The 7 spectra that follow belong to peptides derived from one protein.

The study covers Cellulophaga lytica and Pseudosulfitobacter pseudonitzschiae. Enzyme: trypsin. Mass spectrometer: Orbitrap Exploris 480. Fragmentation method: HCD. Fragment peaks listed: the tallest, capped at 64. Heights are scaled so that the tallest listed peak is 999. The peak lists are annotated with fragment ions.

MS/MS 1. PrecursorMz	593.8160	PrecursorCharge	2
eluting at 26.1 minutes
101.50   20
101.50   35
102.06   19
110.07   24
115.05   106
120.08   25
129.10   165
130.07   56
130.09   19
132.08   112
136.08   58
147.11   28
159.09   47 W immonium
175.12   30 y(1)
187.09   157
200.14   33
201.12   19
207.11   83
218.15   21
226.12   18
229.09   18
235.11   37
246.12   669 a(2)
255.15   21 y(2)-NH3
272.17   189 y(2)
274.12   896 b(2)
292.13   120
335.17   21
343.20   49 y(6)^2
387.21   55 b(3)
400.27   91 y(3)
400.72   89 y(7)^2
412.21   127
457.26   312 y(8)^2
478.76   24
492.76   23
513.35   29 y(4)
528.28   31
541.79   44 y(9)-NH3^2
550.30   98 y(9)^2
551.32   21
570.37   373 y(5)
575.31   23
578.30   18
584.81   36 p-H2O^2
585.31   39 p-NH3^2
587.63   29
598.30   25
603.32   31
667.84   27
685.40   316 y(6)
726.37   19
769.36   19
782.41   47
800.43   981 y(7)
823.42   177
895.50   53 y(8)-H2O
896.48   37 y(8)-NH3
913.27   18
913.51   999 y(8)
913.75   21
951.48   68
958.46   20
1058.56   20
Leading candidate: SWIDDGLKPR (prob. 99%)

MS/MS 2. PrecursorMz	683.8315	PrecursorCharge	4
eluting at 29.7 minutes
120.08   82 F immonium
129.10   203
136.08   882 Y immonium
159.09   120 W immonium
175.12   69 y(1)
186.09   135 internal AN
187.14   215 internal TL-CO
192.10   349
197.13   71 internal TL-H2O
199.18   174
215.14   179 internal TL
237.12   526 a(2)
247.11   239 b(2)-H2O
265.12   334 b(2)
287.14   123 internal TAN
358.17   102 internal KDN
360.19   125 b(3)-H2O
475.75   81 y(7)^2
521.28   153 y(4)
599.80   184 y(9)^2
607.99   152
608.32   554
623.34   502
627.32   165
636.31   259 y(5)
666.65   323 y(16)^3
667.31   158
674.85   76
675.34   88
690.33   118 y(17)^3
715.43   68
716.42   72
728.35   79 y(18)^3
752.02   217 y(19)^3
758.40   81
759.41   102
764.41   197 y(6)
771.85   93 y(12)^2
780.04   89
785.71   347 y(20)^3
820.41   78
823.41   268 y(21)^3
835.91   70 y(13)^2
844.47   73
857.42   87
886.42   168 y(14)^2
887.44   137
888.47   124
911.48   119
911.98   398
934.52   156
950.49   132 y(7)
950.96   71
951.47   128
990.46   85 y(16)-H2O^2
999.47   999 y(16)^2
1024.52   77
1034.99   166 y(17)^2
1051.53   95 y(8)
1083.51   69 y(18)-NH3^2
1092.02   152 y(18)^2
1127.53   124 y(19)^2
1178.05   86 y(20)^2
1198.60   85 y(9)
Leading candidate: YTLTANAPETKDNDFTWKDFQAR (prob. 99%)

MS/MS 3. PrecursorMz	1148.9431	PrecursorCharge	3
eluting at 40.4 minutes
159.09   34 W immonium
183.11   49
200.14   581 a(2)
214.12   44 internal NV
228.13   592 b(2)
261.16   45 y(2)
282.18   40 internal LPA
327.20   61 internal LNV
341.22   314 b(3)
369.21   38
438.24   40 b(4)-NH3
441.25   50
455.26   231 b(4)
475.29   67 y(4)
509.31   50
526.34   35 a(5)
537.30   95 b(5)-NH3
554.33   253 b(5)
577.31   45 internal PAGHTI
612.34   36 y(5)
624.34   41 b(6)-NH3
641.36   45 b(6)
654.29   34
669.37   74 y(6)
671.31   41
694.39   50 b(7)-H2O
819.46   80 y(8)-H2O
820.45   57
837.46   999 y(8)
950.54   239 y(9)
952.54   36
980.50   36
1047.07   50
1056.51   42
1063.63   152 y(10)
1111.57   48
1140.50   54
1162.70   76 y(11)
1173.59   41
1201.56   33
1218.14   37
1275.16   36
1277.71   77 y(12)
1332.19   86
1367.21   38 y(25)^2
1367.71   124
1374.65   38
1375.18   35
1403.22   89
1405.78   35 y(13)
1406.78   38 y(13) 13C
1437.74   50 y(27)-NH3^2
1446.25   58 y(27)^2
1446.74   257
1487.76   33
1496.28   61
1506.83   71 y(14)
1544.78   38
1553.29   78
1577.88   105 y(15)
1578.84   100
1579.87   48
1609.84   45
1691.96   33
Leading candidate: NILNVSAANNNVEWNTIATQDVLLPAGHTINK (prob. 90%)

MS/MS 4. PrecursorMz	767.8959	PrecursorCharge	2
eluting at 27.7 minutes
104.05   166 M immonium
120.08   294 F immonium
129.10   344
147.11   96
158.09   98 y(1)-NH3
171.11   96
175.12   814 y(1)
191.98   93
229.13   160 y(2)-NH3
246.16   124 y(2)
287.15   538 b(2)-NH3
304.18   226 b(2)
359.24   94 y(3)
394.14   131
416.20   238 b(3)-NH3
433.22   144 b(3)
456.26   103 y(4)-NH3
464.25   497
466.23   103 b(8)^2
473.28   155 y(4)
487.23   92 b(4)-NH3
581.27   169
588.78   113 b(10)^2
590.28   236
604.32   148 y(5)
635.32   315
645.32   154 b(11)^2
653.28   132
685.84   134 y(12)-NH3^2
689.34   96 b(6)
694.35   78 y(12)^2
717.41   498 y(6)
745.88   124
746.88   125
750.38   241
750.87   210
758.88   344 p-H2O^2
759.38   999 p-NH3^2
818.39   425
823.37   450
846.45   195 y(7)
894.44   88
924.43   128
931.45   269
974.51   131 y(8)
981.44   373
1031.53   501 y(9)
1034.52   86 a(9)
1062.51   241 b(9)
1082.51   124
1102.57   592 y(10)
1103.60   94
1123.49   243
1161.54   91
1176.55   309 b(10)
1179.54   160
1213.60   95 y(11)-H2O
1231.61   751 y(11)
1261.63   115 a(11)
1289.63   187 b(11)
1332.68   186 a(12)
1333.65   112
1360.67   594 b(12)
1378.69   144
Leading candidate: FREAGQELMNLAR (prob. 99%)

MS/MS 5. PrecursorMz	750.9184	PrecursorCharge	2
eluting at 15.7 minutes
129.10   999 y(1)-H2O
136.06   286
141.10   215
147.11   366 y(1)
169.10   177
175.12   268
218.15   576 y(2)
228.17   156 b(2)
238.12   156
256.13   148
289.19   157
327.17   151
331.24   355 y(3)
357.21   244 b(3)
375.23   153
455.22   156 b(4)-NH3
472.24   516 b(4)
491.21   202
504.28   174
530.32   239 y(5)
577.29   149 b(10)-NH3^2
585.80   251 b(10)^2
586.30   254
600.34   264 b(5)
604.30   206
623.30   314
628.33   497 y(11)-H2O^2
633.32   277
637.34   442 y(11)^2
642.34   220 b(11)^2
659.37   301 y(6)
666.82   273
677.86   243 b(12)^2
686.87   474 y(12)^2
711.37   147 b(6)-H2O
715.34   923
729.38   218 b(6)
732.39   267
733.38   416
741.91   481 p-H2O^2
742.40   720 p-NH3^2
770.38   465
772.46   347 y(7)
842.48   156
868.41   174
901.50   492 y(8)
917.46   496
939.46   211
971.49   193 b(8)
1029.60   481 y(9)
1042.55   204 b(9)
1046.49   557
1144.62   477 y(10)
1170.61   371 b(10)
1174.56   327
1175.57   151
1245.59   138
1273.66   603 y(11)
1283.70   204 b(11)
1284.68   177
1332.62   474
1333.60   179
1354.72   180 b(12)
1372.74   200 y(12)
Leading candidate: KVEDKEIEAQLAK (prob. 99%)

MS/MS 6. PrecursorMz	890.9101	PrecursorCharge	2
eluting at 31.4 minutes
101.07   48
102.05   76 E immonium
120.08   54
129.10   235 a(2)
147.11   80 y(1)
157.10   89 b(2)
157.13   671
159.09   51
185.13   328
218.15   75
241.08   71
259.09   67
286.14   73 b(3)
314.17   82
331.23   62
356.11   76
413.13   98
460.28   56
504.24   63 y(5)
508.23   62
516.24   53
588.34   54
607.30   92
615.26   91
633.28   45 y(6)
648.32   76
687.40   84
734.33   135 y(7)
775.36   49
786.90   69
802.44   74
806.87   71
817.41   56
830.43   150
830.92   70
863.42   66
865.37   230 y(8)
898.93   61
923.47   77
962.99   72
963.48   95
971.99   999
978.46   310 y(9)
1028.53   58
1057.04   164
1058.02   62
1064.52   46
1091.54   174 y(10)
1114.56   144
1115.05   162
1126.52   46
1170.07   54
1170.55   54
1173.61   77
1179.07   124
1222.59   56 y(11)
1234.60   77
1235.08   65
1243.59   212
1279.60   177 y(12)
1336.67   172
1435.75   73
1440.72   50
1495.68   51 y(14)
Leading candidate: GVESEGMILMTENADGK (prob. 99%)
Looks chimeric with: AIEEDGLPWSHVYNEKDVQEIAK/3 at m/z 890.78, with b(2) 185.13, y(2) 218.15, b(3) 314.17, y(3) 331.23, y(4) 460.28, y(5) 588.34, b(6) 615.26, y(6) 687.40, y(10) 1173.61, y(11) 1336.67, y(12) 1435.75

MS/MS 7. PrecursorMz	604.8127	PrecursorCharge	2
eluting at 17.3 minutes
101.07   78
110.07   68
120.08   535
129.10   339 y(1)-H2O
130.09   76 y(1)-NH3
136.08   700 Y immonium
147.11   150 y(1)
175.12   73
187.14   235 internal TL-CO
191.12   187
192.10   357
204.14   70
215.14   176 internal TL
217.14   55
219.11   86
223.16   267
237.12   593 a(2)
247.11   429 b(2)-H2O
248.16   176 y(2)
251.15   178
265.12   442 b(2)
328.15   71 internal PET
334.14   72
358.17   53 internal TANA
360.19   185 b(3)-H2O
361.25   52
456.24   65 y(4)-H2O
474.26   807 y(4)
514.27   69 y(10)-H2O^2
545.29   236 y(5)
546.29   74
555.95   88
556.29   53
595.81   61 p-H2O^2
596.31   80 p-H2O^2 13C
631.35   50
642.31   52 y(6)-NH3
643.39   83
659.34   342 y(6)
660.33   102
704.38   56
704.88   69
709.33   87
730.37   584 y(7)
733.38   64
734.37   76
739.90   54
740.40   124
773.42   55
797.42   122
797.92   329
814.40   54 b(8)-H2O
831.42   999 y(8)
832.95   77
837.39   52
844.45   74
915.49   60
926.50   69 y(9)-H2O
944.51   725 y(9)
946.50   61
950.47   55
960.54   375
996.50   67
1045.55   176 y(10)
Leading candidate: YTLTANAPETK (prob. 99%)

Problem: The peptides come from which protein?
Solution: Methionine--tRNA ligase (metG, F0RBD4, Cellulophaga lytica).

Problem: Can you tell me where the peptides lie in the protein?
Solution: SWIDDGLKPR (228-237), YTLTANAPETK (366-376), YTLTANAPETKDNDFTWKDFQAR (366-388), FREAGQELMNLAR (449-461), NILNVSAANNNVEWNTIATQDVLLPAGHTINK (514-545), KVEDKEIEAQLAK (552-564), GVESEGMILMTENADGK (658-674).

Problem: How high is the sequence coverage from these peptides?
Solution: They cover 16% of the protein, 108 of its 692 residues.